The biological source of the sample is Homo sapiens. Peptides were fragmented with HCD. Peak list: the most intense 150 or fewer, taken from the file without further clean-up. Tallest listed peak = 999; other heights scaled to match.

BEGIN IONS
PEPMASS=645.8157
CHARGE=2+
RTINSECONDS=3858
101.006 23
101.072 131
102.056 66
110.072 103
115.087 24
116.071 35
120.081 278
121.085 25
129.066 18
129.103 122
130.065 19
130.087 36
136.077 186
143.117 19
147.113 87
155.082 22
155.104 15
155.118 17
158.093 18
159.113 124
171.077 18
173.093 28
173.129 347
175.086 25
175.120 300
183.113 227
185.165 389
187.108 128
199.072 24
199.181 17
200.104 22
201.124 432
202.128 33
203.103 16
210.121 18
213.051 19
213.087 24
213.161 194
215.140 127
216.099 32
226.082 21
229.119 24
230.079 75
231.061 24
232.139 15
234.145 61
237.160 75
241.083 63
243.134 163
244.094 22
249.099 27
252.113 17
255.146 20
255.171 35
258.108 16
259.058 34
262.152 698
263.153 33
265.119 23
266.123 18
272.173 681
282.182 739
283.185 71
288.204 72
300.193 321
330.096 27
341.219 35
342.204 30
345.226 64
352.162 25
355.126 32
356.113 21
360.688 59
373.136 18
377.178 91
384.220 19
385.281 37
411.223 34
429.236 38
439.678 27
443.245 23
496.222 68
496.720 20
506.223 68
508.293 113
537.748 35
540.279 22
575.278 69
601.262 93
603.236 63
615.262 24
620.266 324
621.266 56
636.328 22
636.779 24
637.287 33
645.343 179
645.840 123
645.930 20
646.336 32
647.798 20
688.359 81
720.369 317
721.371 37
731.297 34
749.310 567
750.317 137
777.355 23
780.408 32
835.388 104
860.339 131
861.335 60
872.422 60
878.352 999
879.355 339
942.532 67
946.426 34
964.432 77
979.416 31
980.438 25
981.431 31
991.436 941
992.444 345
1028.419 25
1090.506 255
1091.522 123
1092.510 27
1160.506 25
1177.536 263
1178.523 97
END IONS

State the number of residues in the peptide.
Its length is 11 residues.

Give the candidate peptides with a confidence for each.
ISVLEENEDSR (secure, 99%)

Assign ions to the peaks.
immonium E	102.056
y1-NH3	158.093
int. SV-CO	159.113
a2	173.129
y1	175.120
b2-H2O	183.113
int. VL-CO	185.165
int. SV	187.108
b2	201.124
b2 M+1	202.128
int. VL	213.161
int. LE-CO	215.140
int. EN-CO	216.099
int. EN-H2O	226.082
int. LE	243.134
int. EN	244.094
y2	262.152
y2 M+1	263.153
b3-H2O	282.182
b3-H2O M+1	283.185
b3	300.193
int. VLE	342.204
int. EEN-H2O	355.126
int. EEN	373.136
y3	377.178
int. SVLE	429.236
y7++	439.678
y8++	496.222
y8++ M+1	496.720
y4	506.223
y5-NH3	603.236
y5	620.266
y5 M+1	621.266
y6-H2O	731.297
y6	749.310
y6 M+1	750.317
y7-H2O	860.339
y7-H2O M+1	861.335
y7	878.352
y7 M+1	879.355
y8	991.436
y8 M+1	992.444
y9	1090.506
y10-NH3	1160.506
y10	1177.536

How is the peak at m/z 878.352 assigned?
What appears at m/z 878.352 is y7, namely the last 7 residues (EENEDSR), charge 1+.

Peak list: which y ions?
y1, y2, y3, y4, y5, y6, y7, y8, y9 and y10.

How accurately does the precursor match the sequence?
The computed m/z is 645.8122; the error is therefore +5.4 ppm.

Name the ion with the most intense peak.
m/z: 878.352 | Ion: y7 | Description: the last 7 residues (EENEDSR), charge 1+